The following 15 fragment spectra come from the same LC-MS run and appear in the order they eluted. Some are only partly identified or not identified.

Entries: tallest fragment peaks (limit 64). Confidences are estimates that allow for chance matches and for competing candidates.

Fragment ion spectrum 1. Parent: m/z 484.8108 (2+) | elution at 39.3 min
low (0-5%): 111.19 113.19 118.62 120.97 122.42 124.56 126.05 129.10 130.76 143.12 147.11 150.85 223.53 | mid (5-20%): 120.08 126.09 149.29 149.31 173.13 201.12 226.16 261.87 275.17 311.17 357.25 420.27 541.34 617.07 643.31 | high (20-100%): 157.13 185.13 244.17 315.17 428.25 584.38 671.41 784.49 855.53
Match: LAISGK(+42.01)LPK, probability 90%
Calculated monoisotopic mass: 967.6066 Da; Share of listed intensity explained: 79%; Stretches of unproven order: G5-K6
Peak assignments: 126.09 (imm. K(ac)-NH3), 129.10 (y1-H2O), 143.12 (imm. K(ac)), 147.11 (y1), 157.13 (a2), 173.13 (int IS-CO), 185.13 (b2), 201.12 (int IS), 226.16 (y2-H2O), 244.17 (y2), 315.17 (int SGK(+42.01)), 357.25 (y3), 428.25 (int ISGK(+42.01)), 584.38 (y5), 671.41 (y6), 784.49 (y7), 855.53 (y8)

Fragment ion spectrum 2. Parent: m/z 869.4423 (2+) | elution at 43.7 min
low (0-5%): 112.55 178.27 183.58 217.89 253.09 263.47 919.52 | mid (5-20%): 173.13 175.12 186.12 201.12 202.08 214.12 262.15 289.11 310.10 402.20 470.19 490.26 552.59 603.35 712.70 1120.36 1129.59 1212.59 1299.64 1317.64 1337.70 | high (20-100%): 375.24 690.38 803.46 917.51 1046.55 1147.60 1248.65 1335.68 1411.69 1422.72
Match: LSNSSTTENISIDISR as its M+1 isotope, probability 99%
Calculated monoisotopic mass: 1735.8588 Da; Share of listed intensity explained: 81%; Stretches of unproven order: L1-S2
Peak assignments: 173.13 (a2), 175.12 (y1), 201.12 (b2), 202.08 (int SN), 262.15 (y2), 289.11 (int SNS), 375.24 (y3), 402.20 (b4), 490.26 (y4), 603.35 (y5), 690.38 (y6), 803.46 (y7), 917.51 (y8), 1046.55 (y9), 1129.59 (y10-H2O), 1147.60 (y10), 1248.65 (y11), 1335.68 (y12), 1422.72 (y13)

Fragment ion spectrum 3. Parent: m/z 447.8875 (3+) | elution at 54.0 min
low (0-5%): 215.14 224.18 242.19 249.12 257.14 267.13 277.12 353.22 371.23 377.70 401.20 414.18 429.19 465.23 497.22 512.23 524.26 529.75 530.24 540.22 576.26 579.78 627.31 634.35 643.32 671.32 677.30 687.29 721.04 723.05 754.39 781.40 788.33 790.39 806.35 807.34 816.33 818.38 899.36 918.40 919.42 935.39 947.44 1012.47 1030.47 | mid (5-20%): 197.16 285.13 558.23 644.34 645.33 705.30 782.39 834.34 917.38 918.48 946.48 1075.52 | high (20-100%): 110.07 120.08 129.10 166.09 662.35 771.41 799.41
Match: KLEGSFHFETF, probability 99%
Calculated monoisotopic mass: 1340.6401 Da; Share of listed intensity explained: 71%; Termini: one end was not made by the enzyme; Stretches of unproven order: K1-L2, G4-F6
Peak assignments: 110.07 (imm. H), 120.08 (imm. F), 166.09 (y1), 224.18 (b2-H2O), 242.19 (b2), 249.12 (y2-H2O), 257.14 (int FH-CO), 267.13 (y2), 277.12 (int FE), 285.13 (int FH), 353.22 (b3-H2O), 371.23 (b3), 414.18 (int HFE), 429.19 (int GSFH), 465.23 (b8-NH3^2+), 529.75 (b9-NH3^2+), 579.78 (b10-H2O^2+), 634.35 (a6), 644.34 (b6-H2O), 645.33 (b6-NH3), 662.35 (b6), 771.41 (a7), 781.40 (b7-H2O), 799.41 (b7), 918.48 (a8), 946.48 (b8), 1075.52 (b9)

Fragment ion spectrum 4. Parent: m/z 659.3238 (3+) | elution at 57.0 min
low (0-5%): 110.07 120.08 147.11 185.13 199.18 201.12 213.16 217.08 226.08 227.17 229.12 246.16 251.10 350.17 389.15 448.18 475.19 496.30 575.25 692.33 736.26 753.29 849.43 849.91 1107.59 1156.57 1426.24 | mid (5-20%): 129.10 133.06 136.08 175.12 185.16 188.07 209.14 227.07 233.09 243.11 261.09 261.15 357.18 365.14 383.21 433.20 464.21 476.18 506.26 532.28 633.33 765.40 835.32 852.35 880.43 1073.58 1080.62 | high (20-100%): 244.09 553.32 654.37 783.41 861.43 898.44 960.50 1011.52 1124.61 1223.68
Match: MEQNSYVIIDETGIHAR, probability 99%
Calculated monoisotopic mass: 1974.9469 Da; Share of listed intensity explained: 69%; Stretches of unproven order: M1-E2, N4-Y6
Peak assignments: 110.07 (imm. H), 136.08 (imm. Y), 175.12 (y1), 185.16 (int VI-CO), 199.18 (int II-CO), 201.12 (int ID-CO), 213.16 (int VI), 227.17 (int II), 229.12 (int ID), 233.09 (a2), 243.11 (int QN), 246.16 (y2), 251.10 (int SY), 261.09 (b2), 350.17 (int SYV), 365.14 (int NSY), 383.21 (y3), 389.15 (b3), 464.21 (int NSYV), 496.30 (y4), 506.26 (y9^2+), 553.32 (y5), 654.37 (y6), 736.26 (b6-NH3), 753.29 (b6), 765.40 (y7-H2O), 783.41 (y7), 835.32 (b7-NH3), 849.43 (y15-H2O^2+), 852.35 (b7), 880.43 (y8-H2O), 898.44 (y8), 1011.52 (y9), 1107.59 (y10-NH3), 1124.61 (y10), 1223.68 (y11)

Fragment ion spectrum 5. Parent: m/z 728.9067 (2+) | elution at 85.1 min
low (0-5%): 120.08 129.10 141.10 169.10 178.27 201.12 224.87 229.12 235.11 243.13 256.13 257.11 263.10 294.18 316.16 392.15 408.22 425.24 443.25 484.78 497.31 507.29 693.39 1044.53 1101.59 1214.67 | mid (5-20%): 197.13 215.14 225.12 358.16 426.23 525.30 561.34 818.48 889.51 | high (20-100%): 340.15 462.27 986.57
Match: EIDIPASK(+42.01)VPAFK, probability 90%
Calculated monoisotopic mass: 1455.7973 Da; Share of listed intensity explained: 89%; Stretches of unproven order: E1-I2, S7-K8, P10-A11, F12-K13
Peak assignments: 120.08 (imm. F), 129.10 (y1-H2O), 141.10 (int PA-CO), 169.10 (int PA), 197.13 (int VP), 201.12 (int ID-CO), 215.14 (a2), 225.12 (b2-H2O), 229.12 (int ID), 243.13 (b2), 256.13 (int PAS), 294.18 (y2), 316.16 (int PAF), 340.15 (b3-H2O), 358.16 (b3), 426.23 (int PASK(+42.01)), 462.27 (y4), 484.78 (y9-H2O^2+), 525.30 (int PASK(+42.01)V), 561.34 (y5), 818.48 (y7), 889.51 (y8), 986.57 (y9), 1214.67 (y11)

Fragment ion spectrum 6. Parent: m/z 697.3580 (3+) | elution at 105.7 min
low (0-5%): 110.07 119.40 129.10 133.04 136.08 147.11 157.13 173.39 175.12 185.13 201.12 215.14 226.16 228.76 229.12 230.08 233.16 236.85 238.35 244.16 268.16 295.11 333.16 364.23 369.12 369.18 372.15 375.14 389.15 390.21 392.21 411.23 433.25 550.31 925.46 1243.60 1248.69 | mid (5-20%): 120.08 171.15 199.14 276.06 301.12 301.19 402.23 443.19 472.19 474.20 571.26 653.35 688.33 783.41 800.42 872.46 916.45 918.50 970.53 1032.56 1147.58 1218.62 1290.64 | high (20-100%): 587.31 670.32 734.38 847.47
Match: VVC(+57.02)DLTIAADNAIFGQTGPK, probability 99%
Calculated monoisotopic mass: 2089.0514 Da; Share of listed intensity explained: 78%; Termini: one end was not made by the enzyme; Stretches of unproven order: C3-D4, L5-T6, I7-A8, G15-Q16
Peak assignments: 120.08 (imm. F), 129.10 (y1-H2O), 133.04 (imm. C(cam)), 147.11 (y1), 157.13 (int IA-CO), 171.15 (a2), 185.13 (int IA), 199.14 (b2), 201.12 (int DL-CO), 215.14 (int LT), 226.16 (y2-H2O), 229.12 (int DL), 230.08 (int DN), 244.16 (y2), 276.06 (int C(+57.02)D), 301.12 (int ADN), 301.19 (y3), 333.16 (int FGQ), 372.15 (int AADN), 375.14 (int VC(+57.02)D), 389.15 (int C(+57.02)DL), 402.23 (y4), 474.20 (b4), 587.31 (y6), 670.32 (b6-H2O), 688.33 (b6), 734.38 (y7), 783.41 (b7-H2O), 800.42 (y16-NH3^2+), 847.47 (y8), 872.46 (b8), 918.50 (y9), 1032.56 (y10), 1147.58 (y11), 1218.62 (y12), 1243.60 (b12)

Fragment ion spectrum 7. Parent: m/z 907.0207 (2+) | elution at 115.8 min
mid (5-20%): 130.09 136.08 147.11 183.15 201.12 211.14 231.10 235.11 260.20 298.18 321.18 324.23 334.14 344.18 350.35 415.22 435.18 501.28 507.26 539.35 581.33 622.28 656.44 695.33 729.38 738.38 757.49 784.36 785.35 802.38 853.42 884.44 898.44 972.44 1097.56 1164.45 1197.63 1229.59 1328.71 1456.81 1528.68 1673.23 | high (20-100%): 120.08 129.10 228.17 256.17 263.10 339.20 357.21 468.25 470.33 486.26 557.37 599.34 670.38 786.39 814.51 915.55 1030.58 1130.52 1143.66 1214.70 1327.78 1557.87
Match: (+57.02)-VVTELALDTGTVSPLLK, probability 70%
Peak assignments: 129.10 (a1), 130.09 (y1-NH3), 147.11 (y1), 183.15 (int PL-CO), 201.12 (int VT), 211.14 (int PL), 228.17 (a2), 231.10 (int TE), 256.17 (b2), 260.20 (y2), 298.18 (int SPL), 324.23 (int PLL), 339.20 (b3-H2O), 344.18 (int TEL), 357.21 (b3), 468.25 (b4-H2O), 470.33 (y4), 486.26 (b4), 557.37 (y5), 581.33 (b5-H2O), 599.34 (b5), 656.44 (y6), 670.38 (b6), 757.49 (y7), 814.51 (y8), 915.55 (y9), 1030.58 (y10), 1143.66 (y11), 1214.70 (y12), 1327.78 (y13), 1456.81 (y14), 1557.87 (y15)

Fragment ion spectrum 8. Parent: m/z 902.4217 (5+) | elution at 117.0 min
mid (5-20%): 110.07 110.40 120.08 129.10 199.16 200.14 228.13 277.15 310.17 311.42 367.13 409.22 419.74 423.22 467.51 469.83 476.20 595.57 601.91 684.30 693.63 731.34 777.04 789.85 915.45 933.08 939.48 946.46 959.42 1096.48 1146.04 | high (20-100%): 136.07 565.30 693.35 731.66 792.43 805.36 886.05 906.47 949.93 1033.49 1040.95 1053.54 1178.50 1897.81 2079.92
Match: DNHEM(+15.99)VEGIHDGEVHSLYLYGEDTGIVDSNINFVQAAFEK, probability 40%
Peak assignments: 110.07 (imm. H), 120.08 (imm. F), 129.10 (y1-H2O), 136.07 (imm. Y), 200.14 (int NI-CO), 228.13 (int NI), 277.15 (int LY), 367.13 (b3), 423.22 (y3), 565.30 (y5), 693.35 (y6), 693.63 (b18^3+), 731.34 (b19^3+), 792.43 (y7), 886.05 (b23^3+), 939.48 (y8), 1053.54 (y9), 1096.48 (b19^2+), 1178.50 (b10), 1897.81 (b17-H2O)

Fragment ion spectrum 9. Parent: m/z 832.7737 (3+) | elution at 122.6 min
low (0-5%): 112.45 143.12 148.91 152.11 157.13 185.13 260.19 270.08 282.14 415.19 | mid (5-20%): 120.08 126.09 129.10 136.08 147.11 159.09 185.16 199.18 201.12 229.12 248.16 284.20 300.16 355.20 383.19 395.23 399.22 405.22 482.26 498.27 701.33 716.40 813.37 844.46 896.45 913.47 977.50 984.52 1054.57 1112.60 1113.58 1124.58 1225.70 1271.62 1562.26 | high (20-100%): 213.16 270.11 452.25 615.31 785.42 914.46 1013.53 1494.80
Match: VIAIDGFGASAPGDLVVEK(+42.01)YGFTK, probability 90%
Calculated monoisotopic mass: 2495.2948 Da; Share of listed intensity explained: 84%; Stretches of unproven order: V1-I2, I4-F7, G8-A9, S10-A11, P12-D14
Peak assignments: 120.08 (imm. F), 126.09 (imm. K(ac)-NH3), 129.10 (y1-H2O), 136.08 (imm. Y), 143.12 (imm. K(ac)), 147.11 (y1), 157.13 (int IA-CO), 185.13 (int IA), 185.16 (a2), 201.12 (int ID-CO), 213.16 (b2), 229.12 (int ID), 248.16 (y2), 270.11 (int PGD), 282.14 (int EK(+42.01)-H2O), 284.20 (b3), 300.16 (int EK(+42.01)), 383.19 (int PGDL), 395.23 (y3), 399.22 (int VEK(+42.01)), 452.25 (y4), 482.26 (int PGDLV), 498.27 (y8-H2O^2+), 615.31 (y5), 716.40 (b7), 785.42 (y6), 844.46 (b9), 896.45 (y7-H2O), 913.47 (b10-H2O), 914.46 (y7), 984.52 (b11-H2O), 1013.53 (y8), 1112.60 (y9), 1271.62 (b14), 1494.80 (y13)

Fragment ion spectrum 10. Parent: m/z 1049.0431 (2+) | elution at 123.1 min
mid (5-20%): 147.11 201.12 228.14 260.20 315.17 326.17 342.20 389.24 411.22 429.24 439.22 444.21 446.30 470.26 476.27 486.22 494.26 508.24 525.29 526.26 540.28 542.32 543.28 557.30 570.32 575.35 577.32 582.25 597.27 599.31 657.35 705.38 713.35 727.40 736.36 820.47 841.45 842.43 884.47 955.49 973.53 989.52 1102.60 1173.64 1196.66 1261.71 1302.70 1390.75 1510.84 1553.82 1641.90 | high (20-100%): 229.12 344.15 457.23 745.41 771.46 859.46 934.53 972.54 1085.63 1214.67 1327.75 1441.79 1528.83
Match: SAGTLNYEDVLYPVESVLK, probability 90%
Calculated monoisotopic mass: 2096.0678 Da; Share of listed intensity explained: 13%; Termini: one end was not made by the enzyme; Stretches of unproven order: S1-N6, D9-L11, P13-V14, S16-V17
Peak assignments: 147.11 (y1), 260.20 (y2), 446.30 (y4), 526.26 (b6-H2O), 575.35 (y5), 771.46 (y7), 934.53 (y8), 1261.71 (y11), 1390.75 (y12), 1553.82 (y13)

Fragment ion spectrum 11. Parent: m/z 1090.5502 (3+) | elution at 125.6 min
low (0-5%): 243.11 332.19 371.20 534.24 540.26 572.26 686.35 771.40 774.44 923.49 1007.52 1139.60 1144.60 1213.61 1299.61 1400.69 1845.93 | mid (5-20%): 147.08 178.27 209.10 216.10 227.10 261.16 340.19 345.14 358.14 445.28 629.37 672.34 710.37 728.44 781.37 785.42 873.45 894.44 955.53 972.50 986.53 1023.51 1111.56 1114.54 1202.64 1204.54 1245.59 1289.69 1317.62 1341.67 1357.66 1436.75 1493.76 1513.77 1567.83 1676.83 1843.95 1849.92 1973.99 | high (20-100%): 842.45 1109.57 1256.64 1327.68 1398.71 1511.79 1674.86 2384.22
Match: SQELNQSVPEIAEK(+42.01)YIAAFHEDVGALNVR, probability 85%
Calculated monoisotopic mass: 3268.6364 Da; Share of listed intensity explained: 57%; Stretches of unproven order: S1-Q2, L4-N5, Q6-V8, P9-A12, E13-K14, E21-D22, G24-R29
Peak assignments: 216.10 (b2), 227.10 (int PE), 243.11 (int NQ), 340.19 (int PEI), 345.14 (b3), 540.26 (int PEIAE), 572.26 (b5), 629.37 (y6), 710.37 (int PEIAEK(+42.01)), 728.44 (y7), 972.50 (y9), 1109.57 (y10), 1256.64 (y11), 1327.68 (y12), 1398.71 (y13), 1493.76 (y14-H2O), 1511.79 (y14), 1674.86 (y15), 1973.99 (y17), 2384.22 (y21)

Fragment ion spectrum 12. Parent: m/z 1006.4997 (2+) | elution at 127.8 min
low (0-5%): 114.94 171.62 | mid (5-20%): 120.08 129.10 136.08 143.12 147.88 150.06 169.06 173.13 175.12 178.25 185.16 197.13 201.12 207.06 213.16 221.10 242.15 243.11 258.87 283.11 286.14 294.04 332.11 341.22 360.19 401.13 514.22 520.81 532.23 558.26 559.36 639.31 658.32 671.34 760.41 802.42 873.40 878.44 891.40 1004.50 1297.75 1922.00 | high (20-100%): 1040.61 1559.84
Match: SLSDEPVYILGSSSGSIVAM, probability 90%
Calculated monoisotopic mass: 2010.9820 Da; Share of listed intensity explained: 28%; Termini: one end was not made by the enzyme; Stretches of unproven order: S1-L2, S3-E5, P6-Y8, L10-V18
Peak assignments: 136.08 (imm. Y), 150.06 (y1), 173.13 (a2), 201.12 (b2), 221.10 (y2), 332.11 (int SDE), 360.19 (int PVY), 514.22 (b5-H2O), 532.23 (b5), 873.40 (b8-H2O), 891.40 (b8), 1004.50 (b9)

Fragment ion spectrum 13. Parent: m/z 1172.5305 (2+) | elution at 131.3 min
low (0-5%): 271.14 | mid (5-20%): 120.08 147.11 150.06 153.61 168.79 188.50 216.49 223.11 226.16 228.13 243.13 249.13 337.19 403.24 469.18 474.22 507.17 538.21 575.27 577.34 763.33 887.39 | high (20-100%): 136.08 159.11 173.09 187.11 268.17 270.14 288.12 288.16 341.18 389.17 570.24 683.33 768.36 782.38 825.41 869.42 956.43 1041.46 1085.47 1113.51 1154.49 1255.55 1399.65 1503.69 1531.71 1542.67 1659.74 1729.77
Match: SVTADTGMDVLTHAMESYVSVM, probability 90%
Calculated monoisotopic mass: 2343.0433 Da; Share of listed intensity explained: 49%; Termini: one end was not made by the enzyme; Stretches of unproven order: S1-V2, A4-D5, G7-M8, D9-A14, M15-E16, S17-S20
Peak assignments: 136.08 (imm. Y), 150.06 (y1), 159.11 (a2), 173.09 (int TA), 187.11 (b2), 249.13 (y2), 270.14 (b3-H2O), 288.12 (int TAD), 288.16 (b3), 341.18 (b4-H2O), 469.18 (int HAME), 474.22 (b5), 575.27 (b6), 763.33 (b8), 1399.65 (b14), 1659.74 (b16)

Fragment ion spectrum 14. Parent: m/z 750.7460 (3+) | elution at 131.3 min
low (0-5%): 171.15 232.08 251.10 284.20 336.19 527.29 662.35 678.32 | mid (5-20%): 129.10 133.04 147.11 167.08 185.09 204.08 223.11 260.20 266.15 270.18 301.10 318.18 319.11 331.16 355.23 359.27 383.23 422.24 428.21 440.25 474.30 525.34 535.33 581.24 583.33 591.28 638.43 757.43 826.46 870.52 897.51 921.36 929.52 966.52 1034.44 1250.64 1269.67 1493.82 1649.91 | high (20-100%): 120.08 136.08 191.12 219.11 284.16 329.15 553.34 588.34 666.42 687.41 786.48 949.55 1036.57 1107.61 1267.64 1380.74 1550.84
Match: AFVPSVVGLIC(+57.02)ASYVVNDVLK, probability 99%
Calculated monoisotopic mass: 2249.2130 Da; Share of listed intensity explained: 85%; Termini: one end was not made by the enzyme; Stretches of unproven order: A1-F2, P4-V6
Peak assignments: 120.08 (imm. F), 129.10 (y1-H2O), 133.04 (imm. C(cam)), 136.08 (imm. Y), 147.11 (y1), 167.08 (int PS-H2O), 185.09 (int PS), 191.12 (a2), 204.08 (int C(+57.02)A-CO), 219.11 (b2), 223.11 (int SY-CO), 232.08 (int C(+57.02)A), 251.10 (int SY), 260.20 (y2), 266.15 (int VPS-H2O), 270.18 (int VGL), 284.16 (int VPS), 284.20 (int GLI), 301.10 (int C(+57.02)AS-H2O), 318.18 (b3), 319.11 (int C(+57.02)AS), 329.15 (int VND), 359.27 (y3), 383.23 (int VPSV), 428.21 (int VVND), 440.25 (int PSVVG), 474.30 (y4), 553.34 (int PSVVGL), 583.33 (b6-H2O), 588.34 (y5), 687.41 (y6), 757.43 (b8), 786.48 (y7), 870.52 (b9), 949.55 (y8), 1036.57 (y9), 1107.61 (y10), 1267.64 (y11), 1380.74 (y12), 1493.82 (y13), 1550.84 (y14), 1649.91 (y15)

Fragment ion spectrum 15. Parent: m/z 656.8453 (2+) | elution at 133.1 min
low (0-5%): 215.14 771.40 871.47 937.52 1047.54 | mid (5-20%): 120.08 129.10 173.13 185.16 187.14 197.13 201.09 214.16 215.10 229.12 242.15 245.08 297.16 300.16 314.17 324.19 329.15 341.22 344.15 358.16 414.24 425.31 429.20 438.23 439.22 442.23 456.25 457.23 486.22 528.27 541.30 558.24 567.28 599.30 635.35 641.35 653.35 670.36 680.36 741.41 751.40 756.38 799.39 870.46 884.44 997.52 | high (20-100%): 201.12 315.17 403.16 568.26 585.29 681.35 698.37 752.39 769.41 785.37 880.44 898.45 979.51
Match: SINGNVRFYGGK as its M+1 isotope, probability 35%
Peak assignments: 120.08 (imm. F), 129.10 (y1-H2O), 173.13 (a2), 201.12 (b2), 297.16 (b3-H2O), 315.17 (b3), 486.22 (b5), 567.28 (b6-H2O), 568.26 (b6-NH3), 585.29 (b6), 741.41 (b7), 870.46 (b8-H2O), 997.52 (y9)

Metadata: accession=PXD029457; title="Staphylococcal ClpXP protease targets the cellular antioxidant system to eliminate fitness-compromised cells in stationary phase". The sample material stems from Staphylococcus aureus. Digestion protease: trypsin. Data acquired on Orbitrap Fusion Lumos.